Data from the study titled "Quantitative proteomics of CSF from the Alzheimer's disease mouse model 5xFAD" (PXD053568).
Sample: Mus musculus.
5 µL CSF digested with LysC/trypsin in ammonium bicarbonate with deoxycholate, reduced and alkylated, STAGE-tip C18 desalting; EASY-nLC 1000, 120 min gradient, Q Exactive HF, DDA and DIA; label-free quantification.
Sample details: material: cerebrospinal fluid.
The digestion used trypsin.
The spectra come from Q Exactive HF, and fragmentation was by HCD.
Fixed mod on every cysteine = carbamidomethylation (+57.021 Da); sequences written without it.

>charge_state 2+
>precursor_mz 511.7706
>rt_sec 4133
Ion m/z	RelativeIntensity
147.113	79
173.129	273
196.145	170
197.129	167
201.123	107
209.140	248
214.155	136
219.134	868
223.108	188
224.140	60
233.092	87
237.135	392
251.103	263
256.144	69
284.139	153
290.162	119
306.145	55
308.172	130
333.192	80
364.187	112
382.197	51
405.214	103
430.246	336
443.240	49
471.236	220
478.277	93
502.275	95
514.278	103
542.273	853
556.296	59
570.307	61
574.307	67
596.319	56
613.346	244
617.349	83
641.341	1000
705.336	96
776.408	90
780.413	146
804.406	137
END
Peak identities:
| m/z | ion |
|---|---|
| 219.134 | y2+ |
| 382.197 | y3+ |
| 237.135 | b2+ |
| 308.172 | b3+ |
| 471.236 | b4+ |
| 542.273 | b5+ |
| 641.341 | b6+ |
| 804.406 | b7+ |
| 201.123 | y2-H2O+ |
| 364.187 | y3-H2O+ |
| 290.162 | b3-H2O+ |
| 209.140 | a2+ |
| 443.240 | a4+ |
| 514.278 | a5+ |
| 613.346 | a6+ |
| 776.408 | a7+ |
| 223.108 | internal-YS-CO |
| 233.092 | internal-YS-H2O |
| 251.103 | internal-YS |
| 306.145 | internal-AYA |
| 405.214 | internal-VAYA |
Sequence: HVAYAVYSL
Estimated confidence: high, 99%
Modifications: none | Mass error: +3.3 ppm | Matched intensity: 70% | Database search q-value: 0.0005 | Precursor neutral mass: 1021.527 Da | Cleavage: one end was not made by the enzyme